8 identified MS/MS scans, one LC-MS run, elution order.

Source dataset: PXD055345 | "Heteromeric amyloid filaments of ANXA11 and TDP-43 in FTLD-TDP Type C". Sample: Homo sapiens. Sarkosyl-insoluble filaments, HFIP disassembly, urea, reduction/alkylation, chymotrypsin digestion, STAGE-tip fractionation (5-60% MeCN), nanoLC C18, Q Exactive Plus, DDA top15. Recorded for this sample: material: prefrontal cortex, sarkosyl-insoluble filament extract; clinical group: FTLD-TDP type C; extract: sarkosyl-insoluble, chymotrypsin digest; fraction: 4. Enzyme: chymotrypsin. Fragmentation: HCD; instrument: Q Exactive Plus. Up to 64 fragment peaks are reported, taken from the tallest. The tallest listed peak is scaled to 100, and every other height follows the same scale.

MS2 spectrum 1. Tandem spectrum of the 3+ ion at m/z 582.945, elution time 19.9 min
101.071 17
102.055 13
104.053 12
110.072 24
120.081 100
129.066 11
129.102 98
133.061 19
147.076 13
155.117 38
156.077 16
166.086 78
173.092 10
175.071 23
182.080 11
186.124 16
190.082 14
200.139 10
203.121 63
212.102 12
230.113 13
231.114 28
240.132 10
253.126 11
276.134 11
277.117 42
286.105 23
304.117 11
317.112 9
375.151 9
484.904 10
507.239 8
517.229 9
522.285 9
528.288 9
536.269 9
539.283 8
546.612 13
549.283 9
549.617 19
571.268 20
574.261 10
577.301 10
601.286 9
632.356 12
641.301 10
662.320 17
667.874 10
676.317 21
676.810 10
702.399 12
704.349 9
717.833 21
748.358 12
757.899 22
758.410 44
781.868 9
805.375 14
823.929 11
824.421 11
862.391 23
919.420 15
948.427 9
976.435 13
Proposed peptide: SSEAKTKSESTSGATQF with an M+1 precursor - strong, 90%
Observed mass: 1745.813 Da (M+1 peak)
Assignments:
- y1, 166.09
- b2, 175.07
- b3, 304.12
- b4, 375.15
- b14(2+), 676.32
- y2-H2O, 276.13
- y2-NH3, 277.12
- b3-H2O, 286.11
- b15-H2O(2+), 717.83
- b16-H2O(2+), 781.87
- a2, 147.08
- internal GAT-H2O, 212.10
- internal GAT, 230.11
- imm. Q, 101.07
- imm. E, 102.06
- imm. F, 120.08

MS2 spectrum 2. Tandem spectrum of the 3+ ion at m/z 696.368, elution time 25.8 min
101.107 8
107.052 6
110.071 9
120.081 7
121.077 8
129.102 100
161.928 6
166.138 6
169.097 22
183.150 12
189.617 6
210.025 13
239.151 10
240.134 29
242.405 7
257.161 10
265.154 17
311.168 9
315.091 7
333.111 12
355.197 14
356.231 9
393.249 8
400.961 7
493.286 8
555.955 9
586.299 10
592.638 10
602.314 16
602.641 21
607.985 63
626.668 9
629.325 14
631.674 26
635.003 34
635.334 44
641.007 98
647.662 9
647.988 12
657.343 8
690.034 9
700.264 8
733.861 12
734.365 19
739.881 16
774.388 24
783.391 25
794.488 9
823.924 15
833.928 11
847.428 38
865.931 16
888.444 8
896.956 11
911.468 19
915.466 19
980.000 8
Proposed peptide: KQVHDTNMRAKGTPEKVF with an M+1 precursor - strong, 90%
Observed mass: 2086.082 Da (M+1 peak)
Assignments:
- y2, 265.15
- y3, 393.25
- y13(2+), 739.88
- y15(2+), 865.93
- y16(2+), 915.47
- b2, 257.16
- b3, 356.23
- b4, 493.29
- b13(2+), 734.37
- b15(2+), 847.43
- b16(2+), 911.47
- y5-NH3, 602.31
- b2-H2O, 239.15
- b2-NH3, 240.13
- b2-H2O(2+), 120.08
- b14-NH3(2+), 774.39
- a1, 101.11
- parent-H2O(3+), 690.03
- internal PEK, 355.20
- imm. H, 110.07

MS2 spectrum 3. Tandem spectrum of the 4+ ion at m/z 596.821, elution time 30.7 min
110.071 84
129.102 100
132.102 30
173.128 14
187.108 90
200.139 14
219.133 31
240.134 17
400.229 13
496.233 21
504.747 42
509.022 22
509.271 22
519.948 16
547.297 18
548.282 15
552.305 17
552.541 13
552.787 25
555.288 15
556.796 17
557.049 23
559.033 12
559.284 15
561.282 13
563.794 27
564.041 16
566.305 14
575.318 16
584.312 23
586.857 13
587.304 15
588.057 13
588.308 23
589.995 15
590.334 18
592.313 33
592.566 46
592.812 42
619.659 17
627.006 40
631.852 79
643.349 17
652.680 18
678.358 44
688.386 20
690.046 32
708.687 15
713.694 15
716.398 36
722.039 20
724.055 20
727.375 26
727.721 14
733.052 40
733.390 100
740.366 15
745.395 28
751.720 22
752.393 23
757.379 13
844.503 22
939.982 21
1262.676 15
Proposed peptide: KGNIETNHNLPPSHKSRNNIL with an M+1 precursor - very strong, 99%
Observed mass: 2383.255 Da (M+1 peak)
Assignments:
- y1, 132.10
- y6, 716.40
- y7, 844.50
- y11, 1262.68
- y11(2+), 631.85
- y12(2+), 688.39
- y19(3+), 733.39
- y20(3+), 752.39
- b6, 643.35
- b7, 757.38
- b9(2+), 504.75
- b10(2+), 561.28
- b19(3+), 713.69
- b7-NH3, 740.37
- b9-NH3(2+), 496.23
- parent-NH3(4+), 592.31
- internal PPSHK, 547.30
- imm. H, 110.07
- parent-NH3(4+) isotope, 592.57
- parent-NH3(4+) 2nd isotope, 592.81

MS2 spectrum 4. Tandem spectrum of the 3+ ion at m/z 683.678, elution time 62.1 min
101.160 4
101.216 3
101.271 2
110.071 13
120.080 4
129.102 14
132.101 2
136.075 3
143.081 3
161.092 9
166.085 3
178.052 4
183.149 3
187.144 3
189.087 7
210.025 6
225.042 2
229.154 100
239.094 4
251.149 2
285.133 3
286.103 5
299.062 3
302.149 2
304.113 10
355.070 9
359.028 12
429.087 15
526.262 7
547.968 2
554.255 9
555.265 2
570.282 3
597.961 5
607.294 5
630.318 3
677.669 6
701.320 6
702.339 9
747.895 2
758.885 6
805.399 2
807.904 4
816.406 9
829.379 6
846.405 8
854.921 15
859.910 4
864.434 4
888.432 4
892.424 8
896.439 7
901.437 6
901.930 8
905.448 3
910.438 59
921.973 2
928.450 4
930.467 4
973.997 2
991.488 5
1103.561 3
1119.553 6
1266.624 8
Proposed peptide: TSDLHFQVSKDRYGGQPL with an M+1 precursor - very strong, 99%
Observed mass: 2048.012 Da (M+1 peak)
Assignments:
- y1, 132.10
- y2, 229.15
- y8, 905.45
- y13(2+), 747.90
- y14(2+), 816.41
- y16(2+), 930.47
- y17(2+), 974.00
- b2, 189.09
- b3, 304.11
- b5, 554.26
- b6, 701.32
- b7, 829.38
- b8, 928.45
- b15(2+), 846.41
- b16(2+), 910.44
- y8-NH3, 888.43
- y10-NH3, 1103.56
- y14-NH3(2+), 807.90
- y15-NH3(2+), 864.43
- y16-NH3(2+), 921.97
- b3-H2O, 286.10
- b16-H2O(2+), 901.44
- b16-NH3(2+), 901.93
- a2, 161.09
- a5, 526.26
- parent-NH3(3+), 677.67
- internal LH, 251.15
- internal HF, 285.13
- imm. H, 110.07
- imm. F, 120.08
- imm. Y, 136.08

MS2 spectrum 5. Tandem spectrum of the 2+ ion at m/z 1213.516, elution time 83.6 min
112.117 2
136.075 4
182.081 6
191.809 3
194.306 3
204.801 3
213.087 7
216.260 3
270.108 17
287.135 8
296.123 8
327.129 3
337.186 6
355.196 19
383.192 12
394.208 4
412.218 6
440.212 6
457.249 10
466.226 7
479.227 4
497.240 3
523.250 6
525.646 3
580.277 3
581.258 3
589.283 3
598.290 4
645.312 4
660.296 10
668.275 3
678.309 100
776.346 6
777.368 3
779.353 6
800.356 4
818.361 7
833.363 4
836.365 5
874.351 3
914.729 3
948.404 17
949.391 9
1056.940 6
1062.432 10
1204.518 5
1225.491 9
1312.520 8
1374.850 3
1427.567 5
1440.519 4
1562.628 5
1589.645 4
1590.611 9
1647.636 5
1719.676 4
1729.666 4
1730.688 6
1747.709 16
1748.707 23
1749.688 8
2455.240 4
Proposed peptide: GSVGRMGMGN[Deamidated]NYSGGYGTPDGLGGY with an M+1 precursor - strong, 85% or GSVGRMGMGNN[Deamidated]YSGGYGTPDGLGGY with an M+1 precursor - very weak, 5%
Observed mass: 2425.017 Da (M+1 peak)
Assignments, taking the likeliest candidate:
- y1, 182.08
- y3, 296.12
- y5, 466.23
- y6, 581.26
- y7, 678.31
- y8, 779.35
- y9, 836.37
- b5, 457.25
- b7, 645.31
- b8, 776.35
- b9, 833.36
- b10, 948.40
- b11, 1062.43
- b12, 1225.49
- b13, 1312.52
- b16, 1589.65
- b18, 1747.71
- b18(2+), 874.35
- y7-H2O, 660.30
- y9-H2O, 818.36
- b18-H2O, 1729.67
- b18-NH3, 1730.69
- b22-NH3(2+), 1056.94
- parent-NH3(2+), 1204.52
- internal PD, 213.09
- internal PDG, 270.11
- internal PDGL, 383.19
- internal PDGLG, 440.21
- imm. Y, 136.08
- b18 isotope, 1748.71

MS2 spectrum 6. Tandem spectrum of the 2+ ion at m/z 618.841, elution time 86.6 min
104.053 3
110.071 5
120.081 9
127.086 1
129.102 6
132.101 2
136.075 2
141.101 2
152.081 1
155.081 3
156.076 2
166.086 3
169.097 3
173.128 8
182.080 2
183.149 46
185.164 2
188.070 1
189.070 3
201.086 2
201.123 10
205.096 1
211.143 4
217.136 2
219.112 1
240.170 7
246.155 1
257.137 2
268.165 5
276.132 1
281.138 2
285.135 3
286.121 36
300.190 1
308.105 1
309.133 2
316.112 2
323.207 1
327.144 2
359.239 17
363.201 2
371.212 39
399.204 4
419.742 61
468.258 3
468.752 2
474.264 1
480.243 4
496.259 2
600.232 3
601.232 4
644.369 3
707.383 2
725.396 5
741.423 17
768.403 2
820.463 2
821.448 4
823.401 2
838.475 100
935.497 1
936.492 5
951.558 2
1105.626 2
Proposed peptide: MGPIPPAVN[Deamidated]ARL - very strong, 99%
Observed mass: 1235.667 Da
Assignments:
- y1, 132.10
- y3, 359.24
- y4, 474.26
- y6, 644.37
- y7, 741.42
- y7(2+), 371.21
- y8, 838.48
- y8(2+), 419.74
- y9, 951.56
- y11, 1105.63
- b2, 189.07
- b3, 286.12
- b4, 399.20
- b5, 496.26
- y8-NH3, 821.45
- internal GP-CO, 127.09
- internal PA-CO, 141.10
- internal GP, 155.08
- internal PA, 169.10
- internal PI-CO, 183.15
- internal PI, 211.14
- internal GPI, 268.17
- internal PPAVN[Deamidated], 480.24
- imm. M, 104.05

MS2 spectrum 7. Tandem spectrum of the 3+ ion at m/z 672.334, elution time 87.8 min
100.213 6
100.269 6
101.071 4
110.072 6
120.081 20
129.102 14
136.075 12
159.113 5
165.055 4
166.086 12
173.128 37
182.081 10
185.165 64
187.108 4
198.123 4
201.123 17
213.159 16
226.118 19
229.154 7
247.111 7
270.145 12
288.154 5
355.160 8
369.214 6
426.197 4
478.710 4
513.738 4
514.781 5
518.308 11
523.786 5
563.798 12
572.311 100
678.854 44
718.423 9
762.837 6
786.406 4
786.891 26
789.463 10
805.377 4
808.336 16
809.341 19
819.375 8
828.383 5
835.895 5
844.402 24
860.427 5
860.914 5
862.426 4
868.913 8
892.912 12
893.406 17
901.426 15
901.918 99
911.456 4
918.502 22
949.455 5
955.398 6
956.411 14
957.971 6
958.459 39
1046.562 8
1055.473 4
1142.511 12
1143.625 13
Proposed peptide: VLDDTN[Deamidated]HERERLEQLF - strong, 90%
Observed mass: 2013.980 Da
Assignments:
- y1, 166.09
- y10(2+), 678.85
- y12(2+), 786.89
- y13(2+), 844.40
- y14(2+), 901.92
- y15(2+), 958.46
- b2, 213.16
- b14(2+), 868.91
- y13-NH3(2+), 835.90
- y14-H2O(2+), 892.91
- y14-NH3(2+), 893.41
- y15-H2O(2+), 949.46
- a2, 185.17
- imm. Q, 101.07
- imm. H, 110.07
- imm. F, 120.08

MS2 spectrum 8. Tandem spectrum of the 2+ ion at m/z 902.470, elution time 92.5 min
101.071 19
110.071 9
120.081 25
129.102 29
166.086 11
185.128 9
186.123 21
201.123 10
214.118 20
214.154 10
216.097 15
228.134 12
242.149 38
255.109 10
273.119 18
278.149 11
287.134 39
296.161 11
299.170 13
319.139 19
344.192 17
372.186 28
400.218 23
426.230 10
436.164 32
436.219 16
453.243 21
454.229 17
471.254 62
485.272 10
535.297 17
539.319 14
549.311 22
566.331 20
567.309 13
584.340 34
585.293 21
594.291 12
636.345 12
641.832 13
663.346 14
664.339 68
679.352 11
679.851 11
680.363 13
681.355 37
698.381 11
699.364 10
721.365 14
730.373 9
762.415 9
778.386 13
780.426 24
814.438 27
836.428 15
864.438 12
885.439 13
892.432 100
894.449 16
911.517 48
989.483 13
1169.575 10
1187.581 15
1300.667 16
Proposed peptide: IQVGHEPMPPTLGTNVL with an M+1 precursor - strong, 90%
Observed mass: 1802.925 Da (M+1 peak)
Assignments:
- y9, 911.52
- b2, 242.15
- b5, 535.30
- b6, 664.34
- b8, 892.43
- b9, 989.48
- b11, 1187.58
- b11(2+), 594.29
- b12, 1300.67
- b13(2+), 679.35
- b16(2+), 836.43
- y5-H2O, 485.27
- b11-H2O, 1169.58
- b11-H2O(2+), 585.29
- b12-H2O(2+), 641.83
- b14-NH3(2+), 721.37
- b15-NH3(2+), 778.39
- a2, 214.15
- a6, 636.35
- a8, 864.44
- internal GTN-H2O, 255.11
- internal GTN, 273.12
- internal PPT-H2O, 278.15
- internal PPT, 296.16
- internal GTNV, 372.19
- internal PPTLGT, 567.31
- imm. Q, 101.07
- imm. H, 110.07
- b13(2+) isotope, 679.85